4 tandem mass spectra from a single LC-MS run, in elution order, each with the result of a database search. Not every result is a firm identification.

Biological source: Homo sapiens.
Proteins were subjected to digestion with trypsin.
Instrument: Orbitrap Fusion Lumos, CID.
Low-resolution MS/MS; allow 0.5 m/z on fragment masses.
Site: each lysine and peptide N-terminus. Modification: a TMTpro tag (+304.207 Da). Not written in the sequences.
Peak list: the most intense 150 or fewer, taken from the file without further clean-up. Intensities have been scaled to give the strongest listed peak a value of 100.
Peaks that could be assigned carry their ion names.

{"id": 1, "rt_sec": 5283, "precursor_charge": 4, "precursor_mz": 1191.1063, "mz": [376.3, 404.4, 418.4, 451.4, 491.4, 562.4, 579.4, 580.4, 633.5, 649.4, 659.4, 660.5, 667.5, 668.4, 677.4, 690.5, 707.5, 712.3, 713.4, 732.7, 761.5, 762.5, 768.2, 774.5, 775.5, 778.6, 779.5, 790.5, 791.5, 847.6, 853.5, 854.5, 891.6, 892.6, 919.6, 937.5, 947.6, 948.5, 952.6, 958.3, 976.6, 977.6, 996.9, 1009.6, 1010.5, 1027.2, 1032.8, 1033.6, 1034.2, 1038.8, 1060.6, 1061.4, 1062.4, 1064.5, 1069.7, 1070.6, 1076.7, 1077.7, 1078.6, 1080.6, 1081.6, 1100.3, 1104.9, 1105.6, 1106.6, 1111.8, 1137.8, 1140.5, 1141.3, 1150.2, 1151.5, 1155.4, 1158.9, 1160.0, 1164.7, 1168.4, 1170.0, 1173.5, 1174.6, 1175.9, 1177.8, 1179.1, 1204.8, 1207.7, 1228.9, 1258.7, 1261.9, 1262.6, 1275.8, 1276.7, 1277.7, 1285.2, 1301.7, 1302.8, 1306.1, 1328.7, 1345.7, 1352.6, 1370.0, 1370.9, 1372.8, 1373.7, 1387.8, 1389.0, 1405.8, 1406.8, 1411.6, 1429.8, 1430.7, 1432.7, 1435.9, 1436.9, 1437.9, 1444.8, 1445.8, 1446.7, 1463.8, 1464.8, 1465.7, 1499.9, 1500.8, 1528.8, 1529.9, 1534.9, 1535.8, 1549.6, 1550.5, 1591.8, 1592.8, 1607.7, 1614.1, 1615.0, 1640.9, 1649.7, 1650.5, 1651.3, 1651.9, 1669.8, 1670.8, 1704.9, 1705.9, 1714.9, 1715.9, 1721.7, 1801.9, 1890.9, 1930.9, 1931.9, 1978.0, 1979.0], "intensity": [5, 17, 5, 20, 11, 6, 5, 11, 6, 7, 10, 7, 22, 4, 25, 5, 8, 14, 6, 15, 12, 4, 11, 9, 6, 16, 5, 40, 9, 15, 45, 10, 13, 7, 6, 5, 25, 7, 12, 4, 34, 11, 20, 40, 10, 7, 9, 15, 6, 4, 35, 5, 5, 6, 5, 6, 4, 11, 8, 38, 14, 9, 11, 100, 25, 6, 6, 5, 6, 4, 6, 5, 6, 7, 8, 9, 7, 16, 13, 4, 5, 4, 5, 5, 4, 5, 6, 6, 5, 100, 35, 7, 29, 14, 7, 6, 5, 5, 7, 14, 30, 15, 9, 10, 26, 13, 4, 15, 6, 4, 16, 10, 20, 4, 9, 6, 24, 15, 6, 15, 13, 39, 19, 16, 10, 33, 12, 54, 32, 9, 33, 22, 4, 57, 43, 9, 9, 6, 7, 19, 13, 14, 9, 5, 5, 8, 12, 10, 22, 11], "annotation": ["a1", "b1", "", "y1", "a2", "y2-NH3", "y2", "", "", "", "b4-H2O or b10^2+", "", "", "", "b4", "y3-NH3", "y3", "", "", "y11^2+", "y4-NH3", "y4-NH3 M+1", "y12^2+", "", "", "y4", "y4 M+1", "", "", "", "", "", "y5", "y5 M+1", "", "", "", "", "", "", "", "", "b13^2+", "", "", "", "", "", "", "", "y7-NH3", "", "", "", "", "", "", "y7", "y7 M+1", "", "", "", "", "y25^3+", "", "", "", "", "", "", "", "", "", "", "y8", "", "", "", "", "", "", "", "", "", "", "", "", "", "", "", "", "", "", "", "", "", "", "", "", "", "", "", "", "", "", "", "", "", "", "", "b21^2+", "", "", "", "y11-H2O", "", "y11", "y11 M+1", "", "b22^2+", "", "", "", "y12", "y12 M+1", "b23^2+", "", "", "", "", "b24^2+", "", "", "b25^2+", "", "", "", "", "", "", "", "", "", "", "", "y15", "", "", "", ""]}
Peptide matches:
* VDTGVILEEGELKDDGEDSEMQVEAPSDSSVIAQQK with an M+1 precursor | strong
* VDTGVILEEGELKDDGEDSEMQ[Deamidated]VEAPSDSSVIAQQK | very weak

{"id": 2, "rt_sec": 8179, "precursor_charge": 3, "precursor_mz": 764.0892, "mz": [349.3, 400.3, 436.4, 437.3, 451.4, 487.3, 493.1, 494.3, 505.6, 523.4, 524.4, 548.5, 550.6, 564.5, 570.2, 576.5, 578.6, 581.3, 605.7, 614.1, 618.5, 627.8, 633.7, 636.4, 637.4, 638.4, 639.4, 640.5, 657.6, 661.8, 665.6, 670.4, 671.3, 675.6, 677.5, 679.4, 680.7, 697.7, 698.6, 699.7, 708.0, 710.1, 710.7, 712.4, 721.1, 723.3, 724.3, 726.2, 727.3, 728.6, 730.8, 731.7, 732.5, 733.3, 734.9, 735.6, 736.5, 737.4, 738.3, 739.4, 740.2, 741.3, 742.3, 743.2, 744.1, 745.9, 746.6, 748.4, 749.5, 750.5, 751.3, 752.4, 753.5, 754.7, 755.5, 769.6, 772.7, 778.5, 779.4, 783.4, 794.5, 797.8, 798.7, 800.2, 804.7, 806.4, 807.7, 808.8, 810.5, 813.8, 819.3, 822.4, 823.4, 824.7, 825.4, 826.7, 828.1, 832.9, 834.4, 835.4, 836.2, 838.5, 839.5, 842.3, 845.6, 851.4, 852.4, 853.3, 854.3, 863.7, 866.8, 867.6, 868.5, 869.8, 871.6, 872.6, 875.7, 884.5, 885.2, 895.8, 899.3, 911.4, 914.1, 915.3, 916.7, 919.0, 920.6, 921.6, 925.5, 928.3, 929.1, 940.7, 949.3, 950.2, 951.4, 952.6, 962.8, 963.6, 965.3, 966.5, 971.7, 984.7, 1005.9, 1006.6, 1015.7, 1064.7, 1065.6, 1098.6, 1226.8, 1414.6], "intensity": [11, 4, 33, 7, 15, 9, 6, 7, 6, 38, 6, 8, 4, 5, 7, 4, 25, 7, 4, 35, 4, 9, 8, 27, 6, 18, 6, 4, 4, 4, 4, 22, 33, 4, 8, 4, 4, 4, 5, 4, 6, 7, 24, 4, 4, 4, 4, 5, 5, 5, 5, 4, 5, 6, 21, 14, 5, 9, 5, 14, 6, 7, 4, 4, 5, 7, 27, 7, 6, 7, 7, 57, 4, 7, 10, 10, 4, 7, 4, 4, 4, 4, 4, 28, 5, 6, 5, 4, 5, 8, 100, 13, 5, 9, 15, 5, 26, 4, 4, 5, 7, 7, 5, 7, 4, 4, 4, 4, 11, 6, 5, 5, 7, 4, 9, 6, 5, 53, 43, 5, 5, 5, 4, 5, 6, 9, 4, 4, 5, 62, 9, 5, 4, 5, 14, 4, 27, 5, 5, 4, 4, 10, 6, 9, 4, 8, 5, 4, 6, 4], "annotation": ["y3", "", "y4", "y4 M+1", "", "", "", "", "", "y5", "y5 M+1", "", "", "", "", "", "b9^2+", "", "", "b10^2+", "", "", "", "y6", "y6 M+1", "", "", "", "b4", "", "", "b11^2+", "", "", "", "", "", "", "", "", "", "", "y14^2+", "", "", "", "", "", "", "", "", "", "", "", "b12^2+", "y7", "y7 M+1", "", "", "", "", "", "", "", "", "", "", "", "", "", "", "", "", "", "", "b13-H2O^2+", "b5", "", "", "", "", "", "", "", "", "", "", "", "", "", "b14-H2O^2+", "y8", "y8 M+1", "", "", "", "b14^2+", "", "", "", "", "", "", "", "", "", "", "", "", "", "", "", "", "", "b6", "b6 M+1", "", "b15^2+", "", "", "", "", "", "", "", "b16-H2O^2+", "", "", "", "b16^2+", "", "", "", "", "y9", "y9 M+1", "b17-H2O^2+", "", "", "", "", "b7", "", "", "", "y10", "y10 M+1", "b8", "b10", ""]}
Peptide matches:
* PVGVDVINGALESVLSSSSR | strong

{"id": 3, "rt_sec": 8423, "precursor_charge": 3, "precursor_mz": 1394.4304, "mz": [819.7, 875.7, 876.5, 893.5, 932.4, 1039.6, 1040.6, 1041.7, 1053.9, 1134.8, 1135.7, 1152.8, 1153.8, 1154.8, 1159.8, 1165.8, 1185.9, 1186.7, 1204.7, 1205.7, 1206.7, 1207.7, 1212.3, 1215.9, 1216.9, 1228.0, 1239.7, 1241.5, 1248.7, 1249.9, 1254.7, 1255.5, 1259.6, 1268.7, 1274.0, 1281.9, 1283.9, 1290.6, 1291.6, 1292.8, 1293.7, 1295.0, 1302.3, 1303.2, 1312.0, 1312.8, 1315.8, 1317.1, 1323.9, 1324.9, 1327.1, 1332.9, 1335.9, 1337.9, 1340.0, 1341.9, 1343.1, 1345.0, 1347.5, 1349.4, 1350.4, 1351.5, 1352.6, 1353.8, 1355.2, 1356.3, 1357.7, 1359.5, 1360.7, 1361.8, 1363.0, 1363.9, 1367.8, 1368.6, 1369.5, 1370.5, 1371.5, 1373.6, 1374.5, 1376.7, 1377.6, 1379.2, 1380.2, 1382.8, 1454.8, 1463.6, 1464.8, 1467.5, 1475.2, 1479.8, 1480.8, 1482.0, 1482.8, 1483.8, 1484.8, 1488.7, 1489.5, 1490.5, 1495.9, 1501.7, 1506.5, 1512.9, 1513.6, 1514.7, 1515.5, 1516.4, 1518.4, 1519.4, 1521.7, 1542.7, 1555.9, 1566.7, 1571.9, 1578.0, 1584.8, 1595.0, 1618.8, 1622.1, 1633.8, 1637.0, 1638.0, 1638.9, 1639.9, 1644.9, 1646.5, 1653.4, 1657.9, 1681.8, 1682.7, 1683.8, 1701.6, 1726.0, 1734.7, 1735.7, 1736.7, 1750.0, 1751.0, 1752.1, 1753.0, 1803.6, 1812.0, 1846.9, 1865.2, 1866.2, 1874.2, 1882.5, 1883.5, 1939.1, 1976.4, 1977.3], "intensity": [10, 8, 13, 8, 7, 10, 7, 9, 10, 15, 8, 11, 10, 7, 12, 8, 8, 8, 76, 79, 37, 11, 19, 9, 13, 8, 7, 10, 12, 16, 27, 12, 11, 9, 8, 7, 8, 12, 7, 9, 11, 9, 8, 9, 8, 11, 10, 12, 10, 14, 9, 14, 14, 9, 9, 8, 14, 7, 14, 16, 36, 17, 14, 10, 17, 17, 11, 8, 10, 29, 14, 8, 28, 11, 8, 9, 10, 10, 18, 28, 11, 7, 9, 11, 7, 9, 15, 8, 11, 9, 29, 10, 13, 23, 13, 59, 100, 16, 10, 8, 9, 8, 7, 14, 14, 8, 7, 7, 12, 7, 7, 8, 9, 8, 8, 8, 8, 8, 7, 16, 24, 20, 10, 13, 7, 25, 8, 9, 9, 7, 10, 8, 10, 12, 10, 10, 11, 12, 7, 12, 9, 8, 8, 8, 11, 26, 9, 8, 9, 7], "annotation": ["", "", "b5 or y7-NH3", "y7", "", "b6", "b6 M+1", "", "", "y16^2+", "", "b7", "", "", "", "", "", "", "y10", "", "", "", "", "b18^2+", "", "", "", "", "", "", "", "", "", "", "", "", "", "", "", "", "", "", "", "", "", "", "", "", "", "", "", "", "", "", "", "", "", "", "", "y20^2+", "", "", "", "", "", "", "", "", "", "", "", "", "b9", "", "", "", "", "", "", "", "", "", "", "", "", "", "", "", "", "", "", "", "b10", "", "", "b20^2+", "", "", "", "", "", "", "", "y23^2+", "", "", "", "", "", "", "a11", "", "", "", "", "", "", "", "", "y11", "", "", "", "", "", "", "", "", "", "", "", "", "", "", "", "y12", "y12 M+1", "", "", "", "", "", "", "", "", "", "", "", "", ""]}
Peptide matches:
* IASHYYITNDTVQTYNQLLKPTLSEIELFR with an M+2 precursor | weak
* IASHYYITN[Deamidated]DTVQTYNQLLKPTLSEIELFR with an M+1 precursor | very weak
* IASHYYITNDTVQTYN[Deamidated]QLLKPTLSEIELFR with an M+1 precursor | very weak
* IASHYYITNDTVQ[Deamidated]TYNQLLKPTLSEIELFR with an M+1 precursor | very weak

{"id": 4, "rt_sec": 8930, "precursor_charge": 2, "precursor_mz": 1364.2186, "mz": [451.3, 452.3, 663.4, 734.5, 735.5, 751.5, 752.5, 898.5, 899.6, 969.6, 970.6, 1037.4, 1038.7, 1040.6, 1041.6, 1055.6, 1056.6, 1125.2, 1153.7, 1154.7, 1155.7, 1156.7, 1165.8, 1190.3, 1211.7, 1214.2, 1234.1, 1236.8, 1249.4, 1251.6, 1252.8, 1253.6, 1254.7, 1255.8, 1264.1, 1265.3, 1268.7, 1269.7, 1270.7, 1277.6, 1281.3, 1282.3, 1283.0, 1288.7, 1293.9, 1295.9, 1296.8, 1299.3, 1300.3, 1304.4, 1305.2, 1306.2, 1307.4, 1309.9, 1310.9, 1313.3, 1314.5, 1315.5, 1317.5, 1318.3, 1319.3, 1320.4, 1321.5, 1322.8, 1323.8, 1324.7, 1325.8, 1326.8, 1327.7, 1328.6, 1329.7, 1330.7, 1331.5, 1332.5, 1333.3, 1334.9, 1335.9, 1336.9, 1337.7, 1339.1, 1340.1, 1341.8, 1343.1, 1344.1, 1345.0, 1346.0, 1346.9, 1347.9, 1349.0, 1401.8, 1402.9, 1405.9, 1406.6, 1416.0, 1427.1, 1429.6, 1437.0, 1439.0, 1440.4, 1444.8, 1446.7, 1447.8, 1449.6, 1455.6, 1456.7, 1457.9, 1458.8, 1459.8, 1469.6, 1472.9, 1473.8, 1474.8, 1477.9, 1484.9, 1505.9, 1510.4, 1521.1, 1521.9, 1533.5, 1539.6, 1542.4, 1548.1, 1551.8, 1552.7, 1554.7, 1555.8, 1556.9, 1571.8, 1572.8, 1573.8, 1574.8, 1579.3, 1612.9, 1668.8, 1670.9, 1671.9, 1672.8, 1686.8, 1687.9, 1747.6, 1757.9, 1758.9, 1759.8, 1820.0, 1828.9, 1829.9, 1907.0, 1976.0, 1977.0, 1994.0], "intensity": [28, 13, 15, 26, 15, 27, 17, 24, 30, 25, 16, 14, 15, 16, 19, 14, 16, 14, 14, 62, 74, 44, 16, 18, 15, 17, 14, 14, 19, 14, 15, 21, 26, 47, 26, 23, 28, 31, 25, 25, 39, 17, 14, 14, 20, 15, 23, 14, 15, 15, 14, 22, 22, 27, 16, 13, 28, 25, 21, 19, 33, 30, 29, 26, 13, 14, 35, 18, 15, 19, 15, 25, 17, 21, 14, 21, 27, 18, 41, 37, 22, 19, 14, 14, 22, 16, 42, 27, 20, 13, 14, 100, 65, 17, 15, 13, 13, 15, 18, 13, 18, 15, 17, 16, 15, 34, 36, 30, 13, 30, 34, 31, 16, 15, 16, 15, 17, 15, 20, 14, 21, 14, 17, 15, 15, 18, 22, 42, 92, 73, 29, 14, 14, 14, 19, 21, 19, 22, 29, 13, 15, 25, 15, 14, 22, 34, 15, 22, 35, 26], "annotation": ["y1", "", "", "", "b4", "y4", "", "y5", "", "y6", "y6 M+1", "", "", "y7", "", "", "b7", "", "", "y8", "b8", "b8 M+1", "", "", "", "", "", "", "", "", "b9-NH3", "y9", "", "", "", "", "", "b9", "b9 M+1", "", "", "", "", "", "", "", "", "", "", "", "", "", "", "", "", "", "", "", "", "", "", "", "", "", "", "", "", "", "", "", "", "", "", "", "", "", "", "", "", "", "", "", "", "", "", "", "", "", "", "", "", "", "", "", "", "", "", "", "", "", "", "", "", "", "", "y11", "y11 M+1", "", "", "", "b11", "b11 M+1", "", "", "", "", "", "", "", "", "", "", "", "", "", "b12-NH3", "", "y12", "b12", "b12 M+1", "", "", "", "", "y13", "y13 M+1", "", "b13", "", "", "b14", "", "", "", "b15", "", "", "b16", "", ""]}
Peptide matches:
* MN[Deamidated]LASSFVNGFVNAAFGQDK with an M+1 precursor | weak
* MNLASSFVNGFVN[Deamidated]AAFGQDK with an M+1 precursor | very weak